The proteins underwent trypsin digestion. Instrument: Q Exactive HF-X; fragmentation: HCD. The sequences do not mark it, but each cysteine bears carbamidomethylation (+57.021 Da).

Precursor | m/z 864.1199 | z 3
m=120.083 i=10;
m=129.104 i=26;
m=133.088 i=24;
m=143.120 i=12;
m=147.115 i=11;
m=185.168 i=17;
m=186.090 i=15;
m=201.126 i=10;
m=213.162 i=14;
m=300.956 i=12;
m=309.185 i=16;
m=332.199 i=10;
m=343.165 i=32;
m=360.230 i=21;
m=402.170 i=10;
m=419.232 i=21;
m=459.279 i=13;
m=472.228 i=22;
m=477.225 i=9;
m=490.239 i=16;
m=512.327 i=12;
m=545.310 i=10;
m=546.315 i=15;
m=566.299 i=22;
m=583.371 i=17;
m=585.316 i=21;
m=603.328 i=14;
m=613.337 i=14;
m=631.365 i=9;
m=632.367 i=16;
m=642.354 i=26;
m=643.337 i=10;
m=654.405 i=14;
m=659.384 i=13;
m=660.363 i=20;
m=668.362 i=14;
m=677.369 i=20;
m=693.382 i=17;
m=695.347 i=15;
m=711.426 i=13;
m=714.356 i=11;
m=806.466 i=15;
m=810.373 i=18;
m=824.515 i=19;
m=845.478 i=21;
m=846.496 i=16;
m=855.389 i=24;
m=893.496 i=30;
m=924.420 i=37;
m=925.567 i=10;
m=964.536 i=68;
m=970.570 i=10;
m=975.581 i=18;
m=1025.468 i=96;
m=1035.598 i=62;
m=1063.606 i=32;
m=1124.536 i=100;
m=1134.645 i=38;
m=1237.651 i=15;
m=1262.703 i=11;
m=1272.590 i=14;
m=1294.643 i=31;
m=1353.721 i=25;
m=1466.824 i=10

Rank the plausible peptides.
KNGVLAAGLTGQDAGIVTNDEFSNAK
Reliability: 99%

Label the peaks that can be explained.
- 120.08: F immonium
- 129.10: y1-H2O
- 147.12: y1
- 201.13: y2-NH3
- 332.20: y3
- 402.17: TGQD internal
- 419.23: y4
- 512.33: b5
- 566.30: y5
- 583.37: b6
- 613.34: b13 2+
- 654.41: b7
- 668.36: b15-H2O 2+
- 677.37: b15 2+
- 695.35: y6
- 711.43: b8
- 810.37: y7
- 824.52: b9
- 924.42: y8
- 925.57: b10
- 1025.47: y9
- 1124.54: y10
- 1294.64: y12
- 1353.72: b15
- 1466.82: b16

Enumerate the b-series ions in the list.
b5, b6, b7, b8, b9, b10, b13, b15 and b16.